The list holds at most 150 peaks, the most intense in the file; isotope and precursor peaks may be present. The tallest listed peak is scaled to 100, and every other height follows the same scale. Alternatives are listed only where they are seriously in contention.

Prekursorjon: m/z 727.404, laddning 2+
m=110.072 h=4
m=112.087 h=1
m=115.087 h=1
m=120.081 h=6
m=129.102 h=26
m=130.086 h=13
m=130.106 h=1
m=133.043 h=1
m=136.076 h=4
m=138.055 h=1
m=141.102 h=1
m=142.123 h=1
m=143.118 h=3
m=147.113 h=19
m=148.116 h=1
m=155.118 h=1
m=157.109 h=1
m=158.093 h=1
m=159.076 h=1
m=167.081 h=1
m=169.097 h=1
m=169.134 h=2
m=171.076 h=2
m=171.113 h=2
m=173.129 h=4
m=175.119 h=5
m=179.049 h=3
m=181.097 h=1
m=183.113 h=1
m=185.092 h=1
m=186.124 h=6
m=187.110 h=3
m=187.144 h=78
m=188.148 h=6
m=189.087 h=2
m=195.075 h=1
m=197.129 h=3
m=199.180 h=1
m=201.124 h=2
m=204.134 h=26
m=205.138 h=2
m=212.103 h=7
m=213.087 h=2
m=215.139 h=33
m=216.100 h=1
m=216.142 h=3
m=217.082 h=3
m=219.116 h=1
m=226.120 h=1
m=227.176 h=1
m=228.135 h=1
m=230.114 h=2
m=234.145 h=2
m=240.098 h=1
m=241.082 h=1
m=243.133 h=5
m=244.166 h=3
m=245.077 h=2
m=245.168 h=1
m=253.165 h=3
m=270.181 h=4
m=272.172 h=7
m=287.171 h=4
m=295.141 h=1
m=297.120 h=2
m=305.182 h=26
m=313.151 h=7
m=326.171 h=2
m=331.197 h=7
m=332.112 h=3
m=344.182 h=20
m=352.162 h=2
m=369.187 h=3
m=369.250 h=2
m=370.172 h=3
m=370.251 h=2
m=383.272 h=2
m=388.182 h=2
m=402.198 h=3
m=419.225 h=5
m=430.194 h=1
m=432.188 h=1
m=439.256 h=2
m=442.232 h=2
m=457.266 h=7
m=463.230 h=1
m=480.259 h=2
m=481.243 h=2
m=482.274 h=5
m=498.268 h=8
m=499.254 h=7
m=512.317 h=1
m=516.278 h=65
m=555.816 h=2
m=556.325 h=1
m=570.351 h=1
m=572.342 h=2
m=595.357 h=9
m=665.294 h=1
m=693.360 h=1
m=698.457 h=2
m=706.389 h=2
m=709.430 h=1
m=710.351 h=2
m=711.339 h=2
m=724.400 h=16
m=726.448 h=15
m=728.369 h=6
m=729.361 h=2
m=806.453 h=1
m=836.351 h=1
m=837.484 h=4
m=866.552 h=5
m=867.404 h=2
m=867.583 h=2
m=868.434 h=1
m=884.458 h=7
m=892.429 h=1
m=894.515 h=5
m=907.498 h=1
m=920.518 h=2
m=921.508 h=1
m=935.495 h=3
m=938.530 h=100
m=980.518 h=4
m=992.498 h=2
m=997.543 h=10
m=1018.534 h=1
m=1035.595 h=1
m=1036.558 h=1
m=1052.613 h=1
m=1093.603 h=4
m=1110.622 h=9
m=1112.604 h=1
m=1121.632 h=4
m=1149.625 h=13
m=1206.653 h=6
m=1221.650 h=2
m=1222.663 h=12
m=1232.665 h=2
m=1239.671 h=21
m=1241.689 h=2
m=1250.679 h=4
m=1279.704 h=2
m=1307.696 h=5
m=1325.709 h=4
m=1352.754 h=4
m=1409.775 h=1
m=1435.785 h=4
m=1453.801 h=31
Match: TLELLRPDPNTGK
Assignment confidence: 99%
Modified residues: none; Cleavages seen: 10 of 12; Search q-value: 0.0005; Measured neutral mass: 1452.793 Da; Order not shown by the fragments: R6-D8
Identified fragments: b8 (938.530); a2 (187.144); y5 (516.278); b2 (215.139); prec (1453.801); y1-H2O (129.102); y3 (305.182); y2 (204.134); y11 (1239.671); b3 (344.182); y1 (147.113); b10 (1149.625); y1-NH3 (130.086); y9 (997.543); y10 (1110.622); y5-H2O (498.268); int. PN (212.103); y8 (884.458); y5-NH3 (499.254); b4 (457.266); int. PNT (313.151); y2-H2O (186.124); a2 iso1 (188.148); y4 (419.225); b12 (1307.696); int. LRPD (482.274); int. LE (243.133); y3-H2O (287.171); b11 (1250.679); y9-NH3 (980.518); a10 (1121.632); y10-NH3 (1093.603); y12 (1352.754); int. RPD (369.187); b2-H2O (197.129); y2-NH3 (187.110); int. PNTG (370.172); y4-NH3 (402.198); b2 iso1 (216.142); b3-H2O (326.171); y10++ (555.816); b11-H2O (1232.665); y7-H2O (710.351); b4-H2O (439.256); b8-H2O (920.518); y2 iso1 (205.138); y11-H2O (1221.650); a12 (1279.704); int. PD (213.087); int. ELLR (512.317); b8-NH3 (921.508); int. PNT-H2O (295.141); int. LL (227.176); b6-NH3 (709.430); int. NT (216.100); R-NH3 immonium (112.087); y1-H2O iso1 (130.106); int. TG (159.076); int. PD-CO (185.092); b5 (570.351); int. LL-CO (199.180); y1 iso1 (148.116)

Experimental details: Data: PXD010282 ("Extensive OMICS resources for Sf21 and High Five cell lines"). The study covers Spodoptera frugiperda and Trichoplusia ni. Experimental condition: strain: Sf21; material: cells; extract: tryptic peptides, high pH reversed-phase prefractionated; method: MaxQuant Andromeda peak list, HCD FTMS. The proteins underwent trypsin digestion. These are deconvoluted peaks, so an ion of higher charge, the precursor included, can appear at its 1+ m/z.